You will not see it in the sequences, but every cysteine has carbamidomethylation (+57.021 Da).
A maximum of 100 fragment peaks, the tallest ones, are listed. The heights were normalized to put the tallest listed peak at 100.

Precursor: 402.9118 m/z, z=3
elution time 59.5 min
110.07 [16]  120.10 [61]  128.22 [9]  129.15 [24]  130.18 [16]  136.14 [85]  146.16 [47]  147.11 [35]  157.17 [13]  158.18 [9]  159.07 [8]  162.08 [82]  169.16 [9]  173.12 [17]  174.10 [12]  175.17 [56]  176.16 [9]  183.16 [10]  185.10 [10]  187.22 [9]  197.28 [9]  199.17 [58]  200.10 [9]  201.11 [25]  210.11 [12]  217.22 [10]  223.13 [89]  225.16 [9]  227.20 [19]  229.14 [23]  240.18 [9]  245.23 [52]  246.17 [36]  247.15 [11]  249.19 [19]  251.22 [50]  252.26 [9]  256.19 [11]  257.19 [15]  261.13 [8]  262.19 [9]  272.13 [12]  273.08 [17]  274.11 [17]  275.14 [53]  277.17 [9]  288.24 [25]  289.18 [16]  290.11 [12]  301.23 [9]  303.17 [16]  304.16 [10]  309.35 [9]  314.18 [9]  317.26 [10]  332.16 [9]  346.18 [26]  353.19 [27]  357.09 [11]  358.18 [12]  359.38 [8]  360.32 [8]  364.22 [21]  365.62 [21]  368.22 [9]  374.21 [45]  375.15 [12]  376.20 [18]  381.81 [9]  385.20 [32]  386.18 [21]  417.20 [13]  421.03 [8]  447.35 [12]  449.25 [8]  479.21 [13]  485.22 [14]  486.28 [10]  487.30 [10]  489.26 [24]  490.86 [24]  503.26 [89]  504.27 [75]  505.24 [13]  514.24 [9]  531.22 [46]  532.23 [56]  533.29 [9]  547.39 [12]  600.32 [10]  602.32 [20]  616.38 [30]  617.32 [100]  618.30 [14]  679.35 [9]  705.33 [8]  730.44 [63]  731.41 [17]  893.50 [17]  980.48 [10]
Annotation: 303.17 (y2), 417.20 (y3), 617.32 (y5), 309.35 (y5^2+), 730.44 (y6), 893.50 (y7), 447.35 (y7^2+), 980.48 (y8), 490.86 (y8^2+), 547.39 (y9^2+), 227.20 (b2), 314.18 (b3), 531.22 (b9^2+), 199.17 (a2), 136.14 (imm Y), 618.30 (y5 iso1), 731.41 (y6 iso1)
Peptide matches: {"ILSYLLSNRK": "99%"}
Modifications: none | Precursor mass error: +0.3 ppm | Explained intensity: 23% | Backbone bonds with an ion: 8 of 9 | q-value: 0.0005 | Neutral mass: 1205.714 Da

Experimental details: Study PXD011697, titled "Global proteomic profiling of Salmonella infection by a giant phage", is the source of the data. Taxon: Salmonella phage SPN3US. The sample: material: cells; medium: M9CA medium with glucose. Protein digestion was performed with trypsin. For these measurements the instrument was Orbitrap Fusion Lumos. Low-resolution MS/MS; allow 0.5 m/z on fragment masses.